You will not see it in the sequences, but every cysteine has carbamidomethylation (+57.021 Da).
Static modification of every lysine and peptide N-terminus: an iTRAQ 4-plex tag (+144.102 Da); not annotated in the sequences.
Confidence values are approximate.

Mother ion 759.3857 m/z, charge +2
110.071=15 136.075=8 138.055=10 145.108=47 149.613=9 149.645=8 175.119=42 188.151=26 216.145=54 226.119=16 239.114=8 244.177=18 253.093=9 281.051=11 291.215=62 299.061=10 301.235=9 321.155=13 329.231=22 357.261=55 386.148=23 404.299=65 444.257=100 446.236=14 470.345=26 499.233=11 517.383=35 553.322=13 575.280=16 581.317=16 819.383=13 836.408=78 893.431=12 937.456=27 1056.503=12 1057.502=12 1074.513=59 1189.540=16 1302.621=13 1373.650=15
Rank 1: AIDHTPQCIYR [confident]
Modifications: only the fixed ones | Molecular formula: C63[13C]3H104N19[15N]O19S | Theoretical neutral mass: 1516.7578 Da | Error: -0.6 ppm | Intensity explained: 64% | Backbone bonds with an ion: 6 of 10 | Source protein: Cilia- and flagella-associated protein 107 (Cfap107, Q4KKZ1) | Protein's organism: Mus musculus | Measured neutral mass: 1516.757 Da
Annotated peaks:
| m/z | ion |
|---|---|
| 110.071 | imm(H) |
| 136.075 | imm(Y) |
| 145.108 | whole tag |
| 175.119 | y1 |
| 188.151 | a1 |
| 216.145 | b1 |
| 226.119 | int PQ |
| 239.114 | int HT |
| 253.093 | int DH |
| 301.235 | a2 |
| 321.155 | y2-17 |
| 329.231 | b2 |
| 386.148 | int PQC |
| 444.257 | b3 |
| 499.233 | int PQCI |
| 553.322 | a4 |
| 581.317 | b4 |
| 819.383 | y6-17 |
| 836.408 | y6 |
| 937.456 | y7 |
| 1056.503 | y8-18 |
| 1057.502 | y8-18 iso1 |
| 1074.513 | y8 |
| 1189.540 | y9 |
| 1302.621 | y10 |

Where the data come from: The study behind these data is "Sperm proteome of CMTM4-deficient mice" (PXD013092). This one is from Mus musculus. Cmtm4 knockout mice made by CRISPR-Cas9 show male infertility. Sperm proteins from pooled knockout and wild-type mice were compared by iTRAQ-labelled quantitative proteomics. The sample: material: sperm; itraq mix: Cmtm4 knockout and wild type. Peptides were produced with trypsin as the protease. Mass spectrometer: Q Exactive.